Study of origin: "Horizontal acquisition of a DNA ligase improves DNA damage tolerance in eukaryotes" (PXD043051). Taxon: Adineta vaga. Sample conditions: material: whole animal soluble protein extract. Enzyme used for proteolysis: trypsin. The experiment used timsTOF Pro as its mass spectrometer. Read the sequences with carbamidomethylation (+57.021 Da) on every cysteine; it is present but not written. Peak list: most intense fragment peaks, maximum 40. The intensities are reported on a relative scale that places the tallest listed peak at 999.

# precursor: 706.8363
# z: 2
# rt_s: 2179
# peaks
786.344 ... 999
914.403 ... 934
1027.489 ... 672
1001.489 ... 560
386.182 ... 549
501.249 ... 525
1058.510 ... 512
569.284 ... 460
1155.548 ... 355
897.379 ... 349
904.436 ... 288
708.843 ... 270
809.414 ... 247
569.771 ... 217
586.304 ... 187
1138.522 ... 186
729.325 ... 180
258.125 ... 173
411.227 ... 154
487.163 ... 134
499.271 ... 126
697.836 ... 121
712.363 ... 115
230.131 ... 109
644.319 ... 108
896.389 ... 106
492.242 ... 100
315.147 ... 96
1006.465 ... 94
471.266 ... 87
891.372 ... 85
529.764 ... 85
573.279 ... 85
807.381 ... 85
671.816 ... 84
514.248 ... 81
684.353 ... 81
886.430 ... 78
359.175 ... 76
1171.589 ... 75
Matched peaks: 411.227 [y3+ +YTK], 729.325 [y6+ +CSA], 786.344 [y7+ +G], 914.403 [y8+ +Q], 1027.489 [y9+ +I], 514.248 [y9++], 1155.548 [y10+ +Q], 258.125 [b2+ +AW], 386.182 [b3+ +Q], 499.271 [b4+ +I], 684.353 [b6+ +QG], 896.389 [y8-H2O+], 897.379 [y8-NH3+], 1138.522 [y10-NH3+], 569.771 [y10-NH3++], 230.131 [a2+], 697.836 [precursor-H2O++], 315.147 [internal WQ]
Possible peptides:
1) AWQIQGCSAYTK, 0.99
Chemical formula: C62H93N17O19S; Matched intensity: 56%; Bond coverage: 6 of 11; Neutral mass: 1411.658 Da; Order taken from the database: A1-W2, C7-A9, Y10-K12